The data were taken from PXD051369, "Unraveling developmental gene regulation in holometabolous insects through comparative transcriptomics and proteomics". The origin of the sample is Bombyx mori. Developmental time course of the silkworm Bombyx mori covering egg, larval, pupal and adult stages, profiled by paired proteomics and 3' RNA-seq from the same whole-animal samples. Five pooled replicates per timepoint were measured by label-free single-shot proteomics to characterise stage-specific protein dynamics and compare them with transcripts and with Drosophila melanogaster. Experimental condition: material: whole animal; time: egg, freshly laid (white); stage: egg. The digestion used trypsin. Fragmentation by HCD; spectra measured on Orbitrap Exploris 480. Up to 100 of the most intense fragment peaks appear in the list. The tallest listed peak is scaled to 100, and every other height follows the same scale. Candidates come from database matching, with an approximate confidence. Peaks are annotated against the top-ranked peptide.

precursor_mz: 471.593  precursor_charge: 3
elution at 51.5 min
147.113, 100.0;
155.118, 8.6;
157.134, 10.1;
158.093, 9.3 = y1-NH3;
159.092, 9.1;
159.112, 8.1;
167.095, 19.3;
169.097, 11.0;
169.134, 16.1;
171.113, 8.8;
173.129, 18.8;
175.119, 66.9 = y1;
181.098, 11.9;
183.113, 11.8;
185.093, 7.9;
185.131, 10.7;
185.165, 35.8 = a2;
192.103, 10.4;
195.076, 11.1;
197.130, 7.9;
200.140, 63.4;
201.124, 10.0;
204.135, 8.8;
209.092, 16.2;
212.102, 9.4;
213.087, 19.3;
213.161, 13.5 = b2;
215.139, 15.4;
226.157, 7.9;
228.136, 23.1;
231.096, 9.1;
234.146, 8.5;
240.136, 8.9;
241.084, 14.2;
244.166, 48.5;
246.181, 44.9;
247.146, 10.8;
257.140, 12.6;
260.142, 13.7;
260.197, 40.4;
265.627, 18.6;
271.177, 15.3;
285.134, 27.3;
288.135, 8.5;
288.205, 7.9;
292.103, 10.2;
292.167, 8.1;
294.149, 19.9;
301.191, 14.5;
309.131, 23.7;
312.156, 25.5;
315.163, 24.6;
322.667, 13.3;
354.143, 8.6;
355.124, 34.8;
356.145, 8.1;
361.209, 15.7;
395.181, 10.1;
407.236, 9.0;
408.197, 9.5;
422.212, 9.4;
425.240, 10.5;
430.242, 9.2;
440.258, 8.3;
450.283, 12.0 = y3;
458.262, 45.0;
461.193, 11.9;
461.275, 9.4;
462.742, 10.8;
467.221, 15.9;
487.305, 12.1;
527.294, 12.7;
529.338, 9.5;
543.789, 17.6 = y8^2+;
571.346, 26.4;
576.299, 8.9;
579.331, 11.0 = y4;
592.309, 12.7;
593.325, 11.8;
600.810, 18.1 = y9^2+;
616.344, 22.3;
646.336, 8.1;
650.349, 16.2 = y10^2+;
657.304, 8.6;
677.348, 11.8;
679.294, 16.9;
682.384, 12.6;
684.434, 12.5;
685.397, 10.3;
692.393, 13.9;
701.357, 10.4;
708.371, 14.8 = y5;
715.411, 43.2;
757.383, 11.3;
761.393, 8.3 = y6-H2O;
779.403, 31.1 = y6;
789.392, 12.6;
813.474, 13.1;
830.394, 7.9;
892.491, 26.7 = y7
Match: LVNH[Carbamidomethyl]LAEEFKR, 0.90
Mods: carbamidomethylation on H4 | Molecular formula: C63H101N19O18 | Explained intensity: 17% | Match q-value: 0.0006 | Neutral mass: 1411.757 Da | Order taken from the database: F9-K10